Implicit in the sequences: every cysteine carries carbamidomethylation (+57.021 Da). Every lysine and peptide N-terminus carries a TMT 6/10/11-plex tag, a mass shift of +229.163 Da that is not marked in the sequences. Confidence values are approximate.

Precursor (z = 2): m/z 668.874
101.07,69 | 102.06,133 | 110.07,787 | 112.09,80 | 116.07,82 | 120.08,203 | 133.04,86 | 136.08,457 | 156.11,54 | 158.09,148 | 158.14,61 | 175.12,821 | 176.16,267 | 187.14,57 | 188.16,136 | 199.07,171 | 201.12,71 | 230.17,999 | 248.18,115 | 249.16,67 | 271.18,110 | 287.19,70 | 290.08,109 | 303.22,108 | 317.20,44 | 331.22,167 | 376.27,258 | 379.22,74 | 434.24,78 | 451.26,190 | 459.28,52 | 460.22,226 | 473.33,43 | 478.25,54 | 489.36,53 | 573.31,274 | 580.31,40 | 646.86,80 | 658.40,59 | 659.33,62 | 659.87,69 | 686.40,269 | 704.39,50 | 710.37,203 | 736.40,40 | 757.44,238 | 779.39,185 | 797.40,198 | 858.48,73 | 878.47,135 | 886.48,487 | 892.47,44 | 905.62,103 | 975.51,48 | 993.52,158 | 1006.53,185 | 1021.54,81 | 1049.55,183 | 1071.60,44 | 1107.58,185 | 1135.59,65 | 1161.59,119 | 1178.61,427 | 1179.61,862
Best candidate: TQGGLAEYLR
Confidence: 0.99
PTMs: only the fixed ones
Calculated monoisotopic mass: 1335.7350 Da
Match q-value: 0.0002
Source protein: DED domain-containing protein (NEMVEDRAFT_v1g214094, A7SLF8)
Location: 1264-1273
Measured neutral mass: 1335.733 Da
Matched peaks: cleaved tag 230.17, y1+ 175.12, b7+ 886.48, imm(Y) 136.08, b4+ 573.31, b5+ 686.40, b6+ 757.44, y3+ 451.26, y9+ 1006.53, b8+ 1049.55, b1+ 331.22, y1-NH3+ 158.09, y8+ 878.47, imm(E) 102.06, y2-NH3+ 271.18, a1+ 303.22, imm(R-NH3) 112.09, y3-NH3+ 434.24, a7+ 858.48, imm(Q) 101.07, precursor-H2O++ 659.87, a5+ 658.40, b2+ 459.28, y4+ 580.31

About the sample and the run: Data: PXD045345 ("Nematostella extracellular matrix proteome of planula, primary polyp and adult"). Organism(s): Nematostella vectensis. Recorded for this sample: material: decellularized mesoglea (extracellular matrix). Proteolytic enzyme: trypsin. Instrument = Q Exactive.